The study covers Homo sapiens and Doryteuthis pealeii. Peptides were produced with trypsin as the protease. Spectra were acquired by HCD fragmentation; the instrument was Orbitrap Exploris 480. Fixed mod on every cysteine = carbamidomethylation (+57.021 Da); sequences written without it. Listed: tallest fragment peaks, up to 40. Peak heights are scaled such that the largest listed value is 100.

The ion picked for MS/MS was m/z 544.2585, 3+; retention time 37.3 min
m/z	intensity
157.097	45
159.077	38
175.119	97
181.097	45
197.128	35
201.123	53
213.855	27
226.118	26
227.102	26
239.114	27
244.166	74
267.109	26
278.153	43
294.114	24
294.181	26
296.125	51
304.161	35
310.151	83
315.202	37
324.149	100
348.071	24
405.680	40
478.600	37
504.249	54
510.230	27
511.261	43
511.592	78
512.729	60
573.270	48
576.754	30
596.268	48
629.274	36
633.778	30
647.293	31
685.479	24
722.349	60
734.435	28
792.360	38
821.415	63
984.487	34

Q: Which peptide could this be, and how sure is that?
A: HEAATHYVDAGNAFK (prob. 99%)

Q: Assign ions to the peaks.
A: 294.181 [y2], 304.161 [y6 2+], 722.349 [y7], 821.415 [y8], 984.487 [y9], 267.109 [b2], 510.230 [b5], 647.293 [b6], 324.149 [b6 2+], 405.680 [b7 2+], 512.729 [b9 2+], 576.754 [b11 2+], 633.778 [b12 2+], 629.274 [b6-H2O], 239.114 [a2], 310.151 [a3]